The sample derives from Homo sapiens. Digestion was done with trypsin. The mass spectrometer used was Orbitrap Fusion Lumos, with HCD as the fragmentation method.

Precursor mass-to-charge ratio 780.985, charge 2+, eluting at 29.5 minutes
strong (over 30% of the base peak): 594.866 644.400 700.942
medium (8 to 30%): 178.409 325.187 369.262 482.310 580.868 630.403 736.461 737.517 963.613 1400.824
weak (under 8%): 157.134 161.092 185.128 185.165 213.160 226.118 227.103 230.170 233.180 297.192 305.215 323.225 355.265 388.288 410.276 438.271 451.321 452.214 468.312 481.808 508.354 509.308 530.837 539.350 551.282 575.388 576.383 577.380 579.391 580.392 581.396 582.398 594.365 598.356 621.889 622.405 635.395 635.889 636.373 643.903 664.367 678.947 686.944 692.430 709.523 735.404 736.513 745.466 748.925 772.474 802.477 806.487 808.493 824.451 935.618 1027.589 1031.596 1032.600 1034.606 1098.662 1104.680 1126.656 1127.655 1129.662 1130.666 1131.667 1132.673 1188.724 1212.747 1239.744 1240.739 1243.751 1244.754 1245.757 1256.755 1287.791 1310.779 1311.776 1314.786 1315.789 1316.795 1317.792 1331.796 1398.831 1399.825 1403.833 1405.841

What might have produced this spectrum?
[TMTpro]-K[TMTpro]PEPQVLAA (very high, 99%)

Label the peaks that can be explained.
594.866 → b5++
644.400 → b6++
700.942 → b7++
737.517 → b1
736.461 → b8++
963.613 → b3
325.187 → int(PQV)
226.118 → int(PQ)
598.356 → y6
824.451 → y8
551.282 → int(PEPQV)
438.271 → int(PQVL)
1188.724 → b5
709.523 → a1
530.837 → b4++
305.215 → whole tag
664.367 → int(PEPQVL)
452.214 → int(PEPQ)
509.308 → int(PQVLA)
935.618 → a3
635.395 → b6-H2O++
1287.791 → b6
772.474 → precursor-NH3++
635.889 → b6-NH3++
185.128 → int(LA)
161.092 → y2
213.160 → int(VL)
227.103 → int(PE)
692.430 → b7-NH3++
157.134 → int(LA-CO)
185.165 → int(VL-CO)